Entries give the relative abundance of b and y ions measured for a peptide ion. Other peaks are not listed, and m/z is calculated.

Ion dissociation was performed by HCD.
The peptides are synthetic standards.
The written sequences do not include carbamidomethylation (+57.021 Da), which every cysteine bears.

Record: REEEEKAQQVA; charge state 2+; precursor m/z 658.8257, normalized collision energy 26
317.182 50 <y3>; 415.194 50 <b3>; 500.738 50 <b8²⁺>; 544.236 100 <b4>; 564.768 300 <b9²⁺>; 614.302 999 <b10²⁺>; 673.279 200 <b5>; 801.374 150 <b6>; 872.411 150 <b7>; 1000.469 200 <b8>

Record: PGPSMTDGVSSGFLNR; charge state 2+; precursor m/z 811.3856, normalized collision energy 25
686.281 666 <b7>; 734.348 999 <y14²⁺>; 780.400 666 <y7>; 936.490 666 <y9>; 1152.564 333 <y11>

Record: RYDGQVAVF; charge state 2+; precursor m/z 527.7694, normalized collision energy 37
166.086 380 <y1>; 265.155 120 <y2>; 310.643 80 <b5²⁺>; 320.172 20 <b2>; 360.177 30 <b6²⁺>; 435.199 190 <b3>; 492.220 60 <b4>; 620.279 999 <b5>; 719.347 679 <b6>; 790.384 869 <b7>;
889.453 100 <b8>